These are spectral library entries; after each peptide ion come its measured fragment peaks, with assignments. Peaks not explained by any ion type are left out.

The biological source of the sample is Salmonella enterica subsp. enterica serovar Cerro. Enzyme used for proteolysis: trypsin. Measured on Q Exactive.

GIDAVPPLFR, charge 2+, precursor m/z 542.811
86.097 (336) [immonium L/I] 120.081 (56) [immonium F] 143.118 (603) [a2] 158.092 (15) [y1-NH3] 159.077 (40) [internal DA-CO] 169.133 (16) [internal VP-CO] 171.113 (264) [b2] 175.119 (132) [y1] 183.149 (14) [internal PL-CO] 187.071 (94) [internal DA]
197.129 (46) [internal VP] 211.145 (16) [internal PL] 229.118 (14) [internal ID] 258.144 (11) [a3] 286.139 (448) [b3] 308.197 (33) [internal PPL] 315.193 (55) [y5++] 322.187 (12) [y2] 329.182 (103) [a4] 357.177 (217) [b4]
428.250 (41) [a5] 438.231 (10) [b5-H2O] 455.266 (15) [internal PPLF] 456.245 (11) [b5] 515.299 (17) [y4-NH3] 532.325 (54) [y4] 612.351 (82) [y5-NH3] 629.376 (999) [y5] 728.442 (82) [y6]
Match confidence: 99%

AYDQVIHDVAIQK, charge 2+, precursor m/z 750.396
110.072 (410) [immonium H] 129.102 (770) [y1-H2O] 130.086 (441) [y1-NH3] 136.076 (933) [immonium Y] 147.113 (679) [y1] 207.113 (999) [a2] 235.107 (782) [b2] 242.149 (87) [internal IQ] 244.092 (427) [internal DQ] 253.093 (235) [internal HD]
257.161 (367) [y2-H2O] 258.145 (824) [y2-NH3] 275.172 (408) [y2] 279.097 (270) [internal YD] 286.139 (88) [internal DVA] 343.162 (234) [internal DQV] 350.134 (425) [b3] 366.178 (76) [internal IHD] 388.255 (243) [y3] 407.158 (97) [internal YDQ]
423.198 (334) [internal HDVA] 459.292 (357) [y4] 465.246 (74) [internal VIHD] 478.192 (394) [b4] 549.266 (71) [a5] 558.360 (246) [y5] 577.258 (382) [b5] 633.342 (92) [y11++] 673.381 (294) [y6] 741.380 (87) [precursor-H2O++]
741.873 (178) [precursor-NH3++] 810.448 (605) [y7] 827.400 (243) [b7] 923.526 (489) [y8] 942.428 (275) [b8] 1022.589 (94) [y9] 1041.504 (397) [b9] 1112.540 (633) [b10] 1225.612 (239) [b11] 1265.662 (88) [y11]
Match confidence: 99%

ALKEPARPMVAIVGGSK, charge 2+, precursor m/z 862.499
129.102 (705) [y1-H2O] 130.086 (103) [y1-NH3] 147.113 (166) [y1] 157.133 (135) [a2] 216.134 (51) [y2-H2O] 234.145 (247) [y2] 242.185 (38) [internal LK] 291.166 (307) [y3] 313.221 (59) [b3] 330.176 (39) [y4-H2O]
348.187 (999) [y4] 424.254 (101) [b4-H2O] 442.265 (434) [b4] 447.255 (629) [y5] 547.314 (54) [b10++] 560.336 (117) [y6] 582.830 (246) [b11++] 631.374 (129) [y7] 633.351 (46) [y13-NH3++] 639.373 (204) [b12++]
641.870 (189) [y13++] 688.901 (84) [b13++] 706.393 (144) [y14++] 761.929 (51) [y15-NH3++] 766.455 (163) [b7] 770.430 (184) [y15++] 770.935 (235) [y15++ iso1] 826.974 (41) [y16++] 853.491 (281) [precursor-H2O++] 958.537 (57) [y10]
1093.608 (107) [b10] 1164.654 (305) [b11] 1249.743 (278) [a12] 1265.706 (157) [y13-NH3] 1277.739 (421) [b12] 1282.728 (479) [y13] 1348.807 (275) [a13] 1376.814 (360) [b13] 1411.783 (172) [y14] 1433.829 (170) [b14]
1490.849 (134) [b15]
Match confidence: 99%

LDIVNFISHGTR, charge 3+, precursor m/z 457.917
110.071 (33) [immonium H] 120.081 (206) [immonium F] 175.119 (209) [y1] 185.165 (239) [internal IV-CO] 186.123 (22) [internal VN-CO] 195.089 (28) [internal HG] 201.123 (999) [a2] 213.160 (105) [internal IV] 214.119 (242) [internal VN] 225.097 (36) [internal SH]
229.118 (497) [b2] 234.124 (244) [internal NF-CO] 235.627 (30) [y4++] 262.119 (114) [internal NF] 270.139 (20) [y5-H2O++] 279.144 (83) [y5++] 316.165 (26) [y3-NH3] 327.202 (65) [internal IVN] 328.184 (28) [internal DIV] 333.188 (162) [y3]
335.686 (35) [y6++] 361.186 (78) [internal VNF] 375.202 (58) [internal NFI] 409.218 (33) [y7++] 466.239 (89) [y8++] 470.248 (172) [y4] 515.775 (104) [y9++] 557.279 (644) [y5] 670.362 (380) [y6] 817.432 (233) [y7]
914.452 (36) [y8-NH3] 931.474 (378) [y8] 1030.533 (98) [y9]
Match confidence: 99%